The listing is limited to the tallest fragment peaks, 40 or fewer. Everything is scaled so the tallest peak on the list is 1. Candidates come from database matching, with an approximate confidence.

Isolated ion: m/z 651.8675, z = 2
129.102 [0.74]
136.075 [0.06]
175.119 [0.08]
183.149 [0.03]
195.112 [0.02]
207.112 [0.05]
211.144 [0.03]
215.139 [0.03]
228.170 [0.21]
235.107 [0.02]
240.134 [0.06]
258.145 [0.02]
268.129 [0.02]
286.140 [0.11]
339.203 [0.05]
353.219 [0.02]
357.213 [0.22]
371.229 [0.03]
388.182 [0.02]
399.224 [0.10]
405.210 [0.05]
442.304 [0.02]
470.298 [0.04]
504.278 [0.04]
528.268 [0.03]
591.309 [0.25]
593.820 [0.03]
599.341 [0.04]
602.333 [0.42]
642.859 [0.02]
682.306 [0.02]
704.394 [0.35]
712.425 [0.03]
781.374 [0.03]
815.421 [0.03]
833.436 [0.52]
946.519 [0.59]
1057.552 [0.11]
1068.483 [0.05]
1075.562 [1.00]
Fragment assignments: y1 +R 175.119 | y3 +TE 405.210 | y4 +V 504.278 | y5 +S 591.309 | y6 +L 704.394 | y7 +E 833.436 | y8 +I 946.519 | y9 +E 1075.562 | y10++ +K 602.333 | b2 +VK 228.170 | b3 +E 357.213 | b4 +I 470.298 | b5 +E 599.341 | b6 +L 712.425 | y3-NH3 388.182 | y7-H2O 815.421 | y9-H2O 1057.552 | y10-NH3++ 593.820 | b2-NH3 211.144 | b3-H2O 339.203 | a4 442.304 | precursor-H2O++ 642.859 | internal-KE-H2O 240.134 | internal-KE 258.145 | internal-KEI-H2O 353.219 | internal-KEI 371.229
Peptide candidates:
- VKEIELSVTER, high
PTMs: none; Monoisotopic mass: 1301.7191 Da; Bonds covered: 9 of 10; Protein match: Uncharacterized protein (KIW84_071019, A0A9D4VH92); Precursor neutral mass: 1301.720 Da

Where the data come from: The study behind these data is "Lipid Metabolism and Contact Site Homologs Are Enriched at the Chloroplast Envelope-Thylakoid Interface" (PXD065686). Derived from Lathyrus oleraceus. Conditions of this sample: material: chloroplast membrane fraction; extract: sucrose gradient membrane fraction, in-gel tryptic digest. Protease for the digest: trypsin. Run on Orbitrap Eclipse.